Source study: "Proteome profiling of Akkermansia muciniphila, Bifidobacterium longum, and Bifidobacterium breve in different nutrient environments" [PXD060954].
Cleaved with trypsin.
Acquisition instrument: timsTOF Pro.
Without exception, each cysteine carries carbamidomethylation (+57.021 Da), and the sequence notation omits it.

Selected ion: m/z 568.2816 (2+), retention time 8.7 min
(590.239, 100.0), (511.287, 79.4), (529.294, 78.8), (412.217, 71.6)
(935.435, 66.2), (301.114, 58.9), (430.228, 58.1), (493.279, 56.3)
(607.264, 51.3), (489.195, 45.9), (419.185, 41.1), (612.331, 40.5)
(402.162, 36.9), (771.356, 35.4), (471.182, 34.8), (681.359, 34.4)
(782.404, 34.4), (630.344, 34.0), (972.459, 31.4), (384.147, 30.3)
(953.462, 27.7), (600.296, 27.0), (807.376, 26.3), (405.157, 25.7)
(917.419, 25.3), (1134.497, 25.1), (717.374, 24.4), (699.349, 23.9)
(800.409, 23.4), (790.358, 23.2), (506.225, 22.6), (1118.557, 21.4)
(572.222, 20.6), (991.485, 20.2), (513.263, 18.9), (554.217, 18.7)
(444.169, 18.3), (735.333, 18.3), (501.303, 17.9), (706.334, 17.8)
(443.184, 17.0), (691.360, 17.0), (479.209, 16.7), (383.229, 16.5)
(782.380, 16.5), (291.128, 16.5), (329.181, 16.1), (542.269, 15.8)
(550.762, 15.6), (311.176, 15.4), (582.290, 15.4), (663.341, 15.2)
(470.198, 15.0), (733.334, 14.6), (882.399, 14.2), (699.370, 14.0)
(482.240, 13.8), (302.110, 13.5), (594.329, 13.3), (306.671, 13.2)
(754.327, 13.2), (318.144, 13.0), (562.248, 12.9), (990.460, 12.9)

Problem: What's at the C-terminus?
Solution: Glutamine, written Q.

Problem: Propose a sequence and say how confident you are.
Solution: TVGATVTSTNGQ
Confidence: 99%

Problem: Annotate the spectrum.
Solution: y3-NH3 (301.114) | b4-H2O (311.176) | y3 (318.144) | b4 (329.181) | y4-NH3 (402.162) | b5-H2O (412.217) | y4 (419.185) | b5 (430.228) | y5-NH3 (489.195) | a6 (501.303) | y5 (506.225) | b6-H2O (511.287) | b6 (529.294) | y6-NH3 (590.239) | y6 (607.264) | b7-H2O (612.331) | b7 (630.344) | b8-H2O (699.370) | y7 (706.334) | b8 (717.374) | y8-NH3 (790.358) | b9-H2O (800.409) | y8 (807.376) | y10-H2O (917.419) | y10 (935.435) | b11-NH3 (972.459)

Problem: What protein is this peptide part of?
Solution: Outer membrane autotransporter barrel domain protein (Amuc_0687, B2UPY9), residues 144 to 155.

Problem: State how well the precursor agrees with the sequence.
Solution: The calculated m/z is 568.2831, so the error is -2.7 ppm.

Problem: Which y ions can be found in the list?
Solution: y3, y4, y5, y6, y7, y8 and y10.